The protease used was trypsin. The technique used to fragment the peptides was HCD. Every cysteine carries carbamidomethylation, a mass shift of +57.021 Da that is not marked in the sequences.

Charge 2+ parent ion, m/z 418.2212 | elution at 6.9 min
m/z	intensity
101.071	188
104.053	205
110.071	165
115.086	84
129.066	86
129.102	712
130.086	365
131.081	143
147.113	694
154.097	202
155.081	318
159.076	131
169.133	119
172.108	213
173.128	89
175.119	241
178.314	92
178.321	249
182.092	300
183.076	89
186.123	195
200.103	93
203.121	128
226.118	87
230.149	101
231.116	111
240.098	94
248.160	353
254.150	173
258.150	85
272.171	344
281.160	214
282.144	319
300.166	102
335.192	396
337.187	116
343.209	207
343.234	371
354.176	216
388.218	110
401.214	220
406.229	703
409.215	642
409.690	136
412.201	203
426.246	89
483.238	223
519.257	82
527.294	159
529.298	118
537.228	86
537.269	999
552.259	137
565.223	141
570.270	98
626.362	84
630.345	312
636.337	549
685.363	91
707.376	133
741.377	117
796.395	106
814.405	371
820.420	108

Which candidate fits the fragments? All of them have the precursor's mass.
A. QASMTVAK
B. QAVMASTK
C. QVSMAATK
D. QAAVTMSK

QAVMASTK (B). Compare the matched b and y ions: 4 for A, 8 for B, 3 for C and 4 for D.

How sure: 0.99
Fragment assignments: [(101.071, "a1"), (104.053, "Imm-M"), (129.102, "y1-H2O"), (130.086, "y1-NH3"), (131.081, "int. AS-CO"), (147.113, "y1"), (159.076, "int. AS"), (172.108, "a2"), (182.092, "b2-H2O"), (183.076, "b2-NH3"), (200.103, "b2"), (203.121, "int. VM-CO"), (230.149, "y2-H2O"), (231.116, "int. VM"), (248.160, "y2"), (281.160, "b3-H2O"), (282.144, "b3-NH3"), (335.192, "y3"), (388.218, "y4-H2O"), (406.229, "y4"), (409.215, "precursor-H2O²⁺"), (412.201, "b4-H2O"), (483.238, "b5-H2O"), (519.257, "y5-H2O"), (537.269, "y5"), (570.270, "b6-H2O"), (636.337, "y6"), (707.376, "y7")]